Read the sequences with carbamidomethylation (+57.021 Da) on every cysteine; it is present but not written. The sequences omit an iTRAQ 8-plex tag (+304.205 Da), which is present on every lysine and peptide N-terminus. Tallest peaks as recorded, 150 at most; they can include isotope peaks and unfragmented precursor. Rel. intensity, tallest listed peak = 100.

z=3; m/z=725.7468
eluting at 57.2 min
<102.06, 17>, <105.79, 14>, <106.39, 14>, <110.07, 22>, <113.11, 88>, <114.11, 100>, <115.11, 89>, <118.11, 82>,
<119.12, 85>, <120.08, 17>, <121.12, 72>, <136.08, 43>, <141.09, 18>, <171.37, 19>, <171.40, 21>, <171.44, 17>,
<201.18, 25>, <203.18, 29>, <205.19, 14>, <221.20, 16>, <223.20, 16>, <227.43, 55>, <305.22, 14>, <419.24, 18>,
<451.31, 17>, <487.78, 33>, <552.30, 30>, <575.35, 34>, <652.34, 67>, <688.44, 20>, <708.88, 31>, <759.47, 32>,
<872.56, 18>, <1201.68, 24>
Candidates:
* LVRGEDEAELALSLLSR (90%)
Molecular formula: C87[13C]7H163N26[15N]O31
Theoretical neutral mass: 2174.2214 Da
Explained intensity: 65%
Bonds covered: 6 of 16
Residues whose order the peaks leave open: L1-D6, A8-E9, S13-R17
Explained peaks: Imm-E = 102.06 | reporter ion = 113.11 | reporter ion = 114.11 | reporter ion = 115.11 | reporter ion = 118.11 | reporter ion = 119.12 | reporter ion = 121.12 | b6++ = 487.78 | b7++ = 552.30 | y5+ = 575.35 | b9++ = 652.34 | y6+ = 688.44 | y7+ = 759.47 | y8+ = 872.56 | y11+ = 1201.68

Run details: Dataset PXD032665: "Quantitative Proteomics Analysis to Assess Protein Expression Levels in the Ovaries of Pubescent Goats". The origin of the sample is Capra hircus. Sample details: strain: Anhui white goat; material: ovary; itraq mix: prepubertal and pubertal ovaries. Protease used: trypsin. The data come from Q Exactive HF.